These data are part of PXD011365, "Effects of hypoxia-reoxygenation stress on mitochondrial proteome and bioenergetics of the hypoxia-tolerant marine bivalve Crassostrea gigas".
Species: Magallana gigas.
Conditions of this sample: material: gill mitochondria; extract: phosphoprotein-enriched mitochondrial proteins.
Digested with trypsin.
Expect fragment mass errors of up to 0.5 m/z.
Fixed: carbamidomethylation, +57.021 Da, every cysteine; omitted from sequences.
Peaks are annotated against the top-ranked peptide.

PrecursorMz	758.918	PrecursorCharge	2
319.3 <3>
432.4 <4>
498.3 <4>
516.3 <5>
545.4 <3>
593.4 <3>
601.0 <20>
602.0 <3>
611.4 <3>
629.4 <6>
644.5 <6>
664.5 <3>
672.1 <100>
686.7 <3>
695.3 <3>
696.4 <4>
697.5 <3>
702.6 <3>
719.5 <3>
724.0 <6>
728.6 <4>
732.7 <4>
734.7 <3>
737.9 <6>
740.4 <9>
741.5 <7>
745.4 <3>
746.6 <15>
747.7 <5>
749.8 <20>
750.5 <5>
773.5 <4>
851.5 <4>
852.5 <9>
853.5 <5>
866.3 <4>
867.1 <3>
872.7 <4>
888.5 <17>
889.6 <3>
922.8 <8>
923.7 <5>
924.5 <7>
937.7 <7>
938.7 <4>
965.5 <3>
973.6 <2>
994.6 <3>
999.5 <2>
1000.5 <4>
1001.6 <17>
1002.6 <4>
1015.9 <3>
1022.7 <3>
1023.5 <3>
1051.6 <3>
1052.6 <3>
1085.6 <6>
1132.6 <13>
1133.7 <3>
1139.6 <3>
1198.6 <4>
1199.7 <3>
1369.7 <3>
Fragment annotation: y3 at 319.3; y4 at 432.4; y5 at 545.4; y7 at 773.5; y8 at 888.5; y9 at 1001.6; y10 at 1132.6; y12++ at 672.1; b5 at 516.3; b6 at 629.4; b10 at 1085.6; b11 at 1198.6; b5-H2O at 498.3; b6-H2O at 611.4; prec-H2O++ at 749.8; y8 M+1 at 889.6; y9 M+1 at 1002.6; y10 M+1 at 1133.7; b11 M+1 at 1199.7
Proposed sequence: SSPIMIDDIIITAK (confident)
PTMs: none
Matched intensity: 51%
Order not shown by the fragments: P3-I4, D8-I9, T12-K14